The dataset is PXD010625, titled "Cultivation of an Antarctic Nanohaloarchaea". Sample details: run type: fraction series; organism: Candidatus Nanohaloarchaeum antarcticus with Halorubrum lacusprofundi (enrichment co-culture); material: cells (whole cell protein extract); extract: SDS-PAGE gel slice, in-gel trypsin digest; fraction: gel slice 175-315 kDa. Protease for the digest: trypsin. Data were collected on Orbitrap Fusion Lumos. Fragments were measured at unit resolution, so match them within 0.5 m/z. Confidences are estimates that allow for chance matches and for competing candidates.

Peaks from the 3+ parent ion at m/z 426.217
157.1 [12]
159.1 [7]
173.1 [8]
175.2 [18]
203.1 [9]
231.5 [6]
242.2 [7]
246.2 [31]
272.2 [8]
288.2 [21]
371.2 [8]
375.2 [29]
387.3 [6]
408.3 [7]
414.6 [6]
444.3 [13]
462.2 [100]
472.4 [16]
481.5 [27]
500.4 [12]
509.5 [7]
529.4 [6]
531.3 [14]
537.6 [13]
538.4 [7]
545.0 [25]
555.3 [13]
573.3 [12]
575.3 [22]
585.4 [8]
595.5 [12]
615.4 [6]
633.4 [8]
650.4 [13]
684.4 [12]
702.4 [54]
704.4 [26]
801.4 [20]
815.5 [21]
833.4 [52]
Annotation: [(175.2, "y1 +R"), (246.2, "y2 +A"), (375.2, "y3 +E"), (462.2, "y4 +S"), (575.3, "y5 +L"), (704.4, "y6 +E"), (833.4, "y7 +E"), (481.5, "y8²⁺ +K"), (595.5, "y10²⁺ +DL"), (203.1, "b2 +SD"), (444.3, "b4 +LK"), (573.3, "b5 +E"), (702.4, "b6 +E"), (815.5, "b7 +L"), (157.1, "y1-H2O"), (472.4, "y8-H2O²⁺"), (555.3, "b5-H2O"), (684.4, "b6-H2O"), (288.2, "a3 or y5²⁺")]
Candidate sequences:
#1 SDLKEELSEAR (near certain, 99%)
Mods: none | Intensity explained: 71% | Cleavages seen: 10 of 10 | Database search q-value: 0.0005 | Measured neutral mass: 1275.629 Da | Stretches of unproven order: none